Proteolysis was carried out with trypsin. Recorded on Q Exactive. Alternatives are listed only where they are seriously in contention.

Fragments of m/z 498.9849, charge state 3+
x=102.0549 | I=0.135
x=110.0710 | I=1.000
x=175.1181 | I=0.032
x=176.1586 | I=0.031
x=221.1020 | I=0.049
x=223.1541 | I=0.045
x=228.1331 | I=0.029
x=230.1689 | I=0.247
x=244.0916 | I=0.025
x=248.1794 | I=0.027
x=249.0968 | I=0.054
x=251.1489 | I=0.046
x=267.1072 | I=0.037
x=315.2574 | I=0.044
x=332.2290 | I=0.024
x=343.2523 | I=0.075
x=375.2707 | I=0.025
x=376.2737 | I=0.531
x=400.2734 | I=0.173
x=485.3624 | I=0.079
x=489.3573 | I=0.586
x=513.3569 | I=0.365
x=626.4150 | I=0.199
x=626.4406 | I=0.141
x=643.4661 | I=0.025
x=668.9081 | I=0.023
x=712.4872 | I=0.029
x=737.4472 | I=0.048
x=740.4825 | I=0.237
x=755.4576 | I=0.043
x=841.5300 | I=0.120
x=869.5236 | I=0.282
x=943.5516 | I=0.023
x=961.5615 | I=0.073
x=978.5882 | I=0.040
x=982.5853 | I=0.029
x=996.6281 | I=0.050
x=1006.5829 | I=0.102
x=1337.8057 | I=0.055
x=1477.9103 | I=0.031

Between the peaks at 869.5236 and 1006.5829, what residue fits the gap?
A difference of 137.0593 is observed; it matches histidine (H), residue mass 137.0589.

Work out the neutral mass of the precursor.
Multiplying (m/z − 1.00728) by 3 gives a neutral mass of 1493.933 Da.

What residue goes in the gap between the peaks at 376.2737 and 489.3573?
The gap equals 113.0836 and corresponds to leucine or isoleucine (L/I), which has a residue mass of 113.0841.

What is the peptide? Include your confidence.
(tmt)-IGILNEHLK(tmt)
Estimated confidence: secure
Other candidates: none found

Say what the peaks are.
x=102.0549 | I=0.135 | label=immonium E
x=110.0710 | I=1.000 | label=immonium H
x=175.1181 | I=0.032 | label=n/a
x=176.1586 | I=0.031 | label=n/a
x=221.1020 | I=0.049 | label=n/a
x=223.1541 | I=0.045 | label=HL-CO internal
x=228.1331 | I=0.029 | label=LN internal
x=230.1689 | I=0.247 | label=cleaved tag
x=244.0916 | I=0.025 | label=NE internal
x=248.1794 | I=0.027 | label=n/a
x=249.0968 | I=0.054 | label=EH-H2O internal
x=251.1489 | I=0.046 | label=HL internal
x=267.1072 | I=0.037 | label=EH internal
x=315.2574 | I=0.044 | label=a1
x=332.2290 | I=0.024 | label=n/a
x=343.2523 | I=0.075 | label=b1
x=375.2707 | I=0.025 | label=n/a
x=376.2737 | I=0.531 | label=y1
x=400.2734 | I=0.173 | label=b2
x=485.3624 | I=0.079 | label=a3
x=489.3573 | I=0.586 | label=y2
x=513.3569 | I=0.365 | label=b3
x=626.4150 | I=0.199 | label=y3
x=626.4406 | I=0.141 | label=b4
x=643.4661 | I=0.025 | label=n/a
x=668.9081 | I=0.023 | label=n/a
x=712.4872 | I=0.029 | label=a5
x=737.4472 | I=0.048 | label=y4-H2O
x=740.4825 | I=0.237 | label=b5
x=755.4576 | I=0.043 | label=y4
x=841.5300 | I=0.120 | label=a6
x=869.5236 | I=0.282 | label=b6
x=943.5516 | I=0.023 | label=n/a
x=961.5615 | I=0.073 | label=n/a
x=978.5882 | I=0.040 | label=a7
x=982.5853 | I=0.029 | label=y6
x=996.6281 | I=0.050 | label=n/a
x=1006.5829 | I=0.102 | label=b7
x=1337.8057 | I=0.055 | label=n/a
x=1477.9103 | I=0.031 | label=n/a

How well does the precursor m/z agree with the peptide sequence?
Calculated m/z 498.9851 implies an error of -0.4 ppm.

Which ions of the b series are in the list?
b1, b2, b3, b4, b5, b6 and b7.